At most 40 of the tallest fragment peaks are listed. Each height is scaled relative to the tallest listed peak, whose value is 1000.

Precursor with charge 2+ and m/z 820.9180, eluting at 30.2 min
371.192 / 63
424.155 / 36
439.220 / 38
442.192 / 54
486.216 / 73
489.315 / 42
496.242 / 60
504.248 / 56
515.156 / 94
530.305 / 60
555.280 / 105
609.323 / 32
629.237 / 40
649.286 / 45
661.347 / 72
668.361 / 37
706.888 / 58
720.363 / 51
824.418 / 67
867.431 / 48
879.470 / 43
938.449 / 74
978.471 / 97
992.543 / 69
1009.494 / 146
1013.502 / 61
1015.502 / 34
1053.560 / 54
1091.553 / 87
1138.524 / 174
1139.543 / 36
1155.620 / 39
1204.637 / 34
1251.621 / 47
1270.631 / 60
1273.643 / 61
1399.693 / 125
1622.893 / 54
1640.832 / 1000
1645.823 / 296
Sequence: [Carbamidomethyl]-AIEDYINEFSVRK (70%); alternatively anything else (30%)
Ion assignments: b3 (371.192) | b4 (486.216) | y4 (489.315) | b5 (649.286) | y7 (879.470) | y8 (992.543) | y9 (1155.620) | y10 (1270.631) | y11 (1399.693) | precursor (1640.832)

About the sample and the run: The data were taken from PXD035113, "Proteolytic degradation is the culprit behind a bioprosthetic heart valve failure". Species: Homo sapiens. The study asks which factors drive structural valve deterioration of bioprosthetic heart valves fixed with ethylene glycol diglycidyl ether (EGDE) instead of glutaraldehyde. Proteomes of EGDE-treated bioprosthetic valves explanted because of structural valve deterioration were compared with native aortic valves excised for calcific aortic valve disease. The peptides come from proteins digested with trypsin. The instrument in this experiment was maXis.